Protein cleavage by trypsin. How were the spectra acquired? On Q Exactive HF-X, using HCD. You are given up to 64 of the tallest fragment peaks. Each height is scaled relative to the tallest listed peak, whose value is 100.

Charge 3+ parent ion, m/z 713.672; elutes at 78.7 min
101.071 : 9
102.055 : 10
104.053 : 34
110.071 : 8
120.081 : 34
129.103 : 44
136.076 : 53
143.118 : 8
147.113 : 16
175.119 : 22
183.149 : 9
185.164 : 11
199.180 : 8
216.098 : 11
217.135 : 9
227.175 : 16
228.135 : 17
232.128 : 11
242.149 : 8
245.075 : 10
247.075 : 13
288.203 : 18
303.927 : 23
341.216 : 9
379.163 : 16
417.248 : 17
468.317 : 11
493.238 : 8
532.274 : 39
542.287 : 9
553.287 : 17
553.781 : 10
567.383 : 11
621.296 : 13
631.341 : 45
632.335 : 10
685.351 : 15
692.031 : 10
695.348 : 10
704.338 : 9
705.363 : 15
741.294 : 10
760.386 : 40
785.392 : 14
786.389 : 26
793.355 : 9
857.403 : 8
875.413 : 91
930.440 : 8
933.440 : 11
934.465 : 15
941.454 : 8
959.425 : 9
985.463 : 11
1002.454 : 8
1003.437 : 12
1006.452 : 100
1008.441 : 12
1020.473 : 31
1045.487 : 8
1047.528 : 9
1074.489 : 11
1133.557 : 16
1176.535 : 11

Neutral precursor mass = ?
It comes to 2137.994 Da, via (m/z − 1.00728) × 3.

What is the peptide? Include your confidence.
#1 INKGEYGNSGIMDEVDELR (almost certain)

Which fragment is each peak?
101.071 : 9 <?>
102.055 : 10 <immonium E>
104.053 : 34 <immonium M>
110.071 : 8 <?>
120.081 : 34 <?>
129.103 : 44 <?>
136.076 : 53 <immonium Y>
143.118 : 8 <?>
147.113 : 16 <?>
175.119 : 22 <y1>
183.149 : 9 <?>
185.164 : 11 <?>
199.180 : 8 <?>
216.098 : 11 <?>
217.135 : 9 <?>
227.175 : 16 <?>
228.135 : 17 <b2>
232.128 : 11 <?>
242.149 : 8 <?>
245.075 : 10 <?>
247.075 : 13 <int MD>
288.203 : 18 <y2>
303.927 : 23 <?>
341.216 : 9 <?>
379.163 : 16 <?>
417.248 : 17 <y3>
468.317 : 11 <?>
493.238 : 8 <?>
532.274 : 39 <y4>
542.287 : 9 <?>
553.287 : 17 <?>
553.781 : 10 <?>
567.383 : 11 <?>
621.296 : 13 <?>
631.341 : 45 <y5>
632.335 : 10 <?>
685.351 : 15 <?>
692.031 : 10 <?>
695.348 : 10 <?>
704.338 : 9 <?>
705.363 : 15 <b6>
741.294 : 10 <?>
760.386 : 40 <y6>
785.392 : 14 <?>
786.389 : 26 <?>
793.355 : 9 <?>
857.403 : 8 <y7-18>
875.413 : 91 <y7>
930.440 : 8 <?>
933.440 : 11 <?>
934.465 : 15 <?>
941.454 : 8 <?>
959.425 : 9 <?>
985.463 : 11 <?>
1002.454 : 8 <?>
1003.437 : 12 <?>
1006.452 : 100 <y8>
1008.441 : 12 <?>
1020.473 : 31 <b10>
1045.487 : 8 <?>
1047.528 : 9 <?>
1074.489 : 11 <?>
1133.557 : 16 <b11>
1176.535 : 11 <?>